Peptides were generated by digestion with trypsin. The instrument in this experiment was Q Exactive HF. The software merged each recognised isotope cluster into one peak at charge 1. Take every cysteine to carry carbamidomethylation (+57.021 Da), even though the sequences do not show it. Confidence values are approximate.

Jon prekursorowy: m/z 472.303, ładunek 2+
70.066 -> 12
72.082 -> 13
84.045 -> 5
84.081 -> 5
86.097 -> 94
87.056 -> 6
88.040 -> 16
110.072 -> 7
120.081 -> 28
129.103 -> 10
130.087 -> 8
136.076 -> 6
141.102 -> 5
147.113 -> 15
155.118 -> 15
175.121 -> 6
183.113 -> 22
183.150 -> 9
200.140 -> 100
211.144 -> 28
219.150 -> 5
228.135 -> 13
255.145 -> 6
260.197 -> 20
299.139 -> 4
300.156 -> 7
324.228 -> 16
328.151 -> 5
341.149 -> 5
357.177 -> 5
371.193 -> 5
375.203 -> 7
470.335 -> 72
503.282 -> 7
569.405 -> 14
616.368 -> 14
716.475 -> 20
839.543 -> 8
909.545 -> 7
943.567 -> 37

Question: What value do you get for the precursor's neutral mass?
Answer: Computed: 942.591 Da. Method: (m/z − 1.00728) × 2.

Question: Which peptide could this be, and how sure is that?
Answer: NLFVPLIK
Match probability: 99%

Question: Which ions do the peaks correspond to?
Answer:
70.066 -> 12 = Imm-P
72.082 -> 13 = Imm-V
84.045 -> 5 = ?
84.081 -> 5 = Imm-K-NH3
86.097 -> 94 = Imm-L/I
87.056 -> 6 = a1
88.040 -> 16 = ?
110.072 -> 7 = ?
120.081 -> 28 = Imm-F
129.103 -> 10 = y1-H2O
130.087 -> 8 = y1-NH3
136.076 -> 6 = ?
141.102 -> 5 = ?
147.113 -> 15 = y1
155.118 -> 15 = ?
175.121 -> 6 = ?
183.113 -> 22 = ?
183.150 -> 9 = int PL-CO
200.140 -> 100 = a2
211.144 -> 28 = int PL
219.150 -> 5 = ?
228.135 -> 13 = b2
255.145 -> 6 = ?
260.197 -> 20 = y2
299.139 -> 4 = ?
300.156 -> 7 = ?
324.228 -> 16 = int PLI
328.151 -> 5 = ?
341.149 -> 5 = ?
357.177 -> 5 = ?
371.193 -> 5 = ?
375.203 -> 7 = b3
470.335 -> 72 = y4
503.282 -> 7 = ?
569.405 -> 14 = y5
616.368 -> 14 = ?
716.475 -> 20 = y6
839.543 -> 8 = ?
909.545 -> 7 = ?
943.567 -> 37 = ?

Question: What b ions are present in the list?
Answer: b2 and b3.

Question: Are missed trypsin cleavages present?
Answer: No, none.

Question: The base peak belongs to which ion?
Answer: m/z 200.140 = a2; the first 2 residues (NL), charge 1+, minus CO.

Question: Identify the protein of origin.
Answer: Short chain dehydrogenase (SMACR_01191, A0A8S8ZXZ9), residues 131 to 138.